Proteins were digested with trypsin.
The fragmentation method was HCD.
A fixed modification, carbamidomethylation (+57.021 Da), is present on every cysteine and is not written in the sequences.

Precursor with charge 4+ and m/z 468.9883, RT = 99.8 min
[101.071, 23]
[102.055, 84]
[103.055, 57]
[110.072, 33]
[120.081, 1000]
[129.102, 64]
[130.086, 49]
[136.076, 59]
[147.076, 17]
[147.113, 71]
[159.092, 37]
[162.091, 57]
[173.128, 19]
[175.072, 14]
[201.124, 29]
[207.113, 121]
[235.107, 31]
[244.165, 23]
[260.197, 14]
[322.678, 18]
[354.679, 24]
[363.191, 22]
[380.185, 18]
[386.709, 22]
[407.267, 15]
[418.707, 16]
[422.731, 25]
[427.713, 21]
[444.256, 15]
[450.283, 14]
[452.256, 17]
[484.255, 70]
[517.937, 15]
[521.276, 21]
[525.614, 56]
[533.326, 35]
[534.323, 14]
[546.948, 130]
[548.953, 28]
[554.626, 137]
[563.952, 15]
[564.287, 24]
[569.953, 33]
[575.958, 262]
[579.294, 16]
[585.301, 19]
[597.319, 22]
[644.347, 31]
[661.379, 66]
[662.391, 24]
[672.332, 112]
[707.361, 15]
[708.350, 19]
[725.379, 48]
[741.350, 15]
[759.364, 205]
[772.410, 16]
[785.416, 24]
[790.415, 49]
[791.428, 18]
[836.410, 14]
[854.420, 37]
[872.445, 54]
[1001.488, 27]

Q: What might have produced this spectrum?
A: FSSLRAEDIEQM(ox)RFK
Reliability: 0.99
Could also be: none

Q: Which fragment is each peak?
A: 147.113 [y1+] | 450.283 [y3+] | 597.319 [y4+] | 725.379 [y5+] | 363.191 [y5++] | 854.420 [y6+] | 427.713 [y6++] | 484.255 [y7++] | 517.937 [y12+++] | 546.948 [y13+++] | 575.958 [y14+++] | 235.107 [b2+] | 129.102 [y1-H2O+] | 130.086 [y1-NH3+] | 661.379 [y5-CH4SO+] | 708.350 [y5-NH3+] | 354.679 [y5-NH3++] | 836.410 [y6-H2O+] | 418.707 [y6-H2O++] | 452.256 [y7-CH4SO++] | 644.347 [b6-H2O+] | 322.678 [b6-H2O++] | 207.113 [a2+] | 147.076 [internal-SS-CO] | 173.128 [internal-SL-CO] | 175.072 [internal-SS] | 201.124 [internal-SL] | 444.256 [internal-SSLR] | 101.071 [immonium Q] | 102.055 [immonium E] | 120.081 [immonium F]

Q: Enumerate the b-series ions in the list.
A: b2.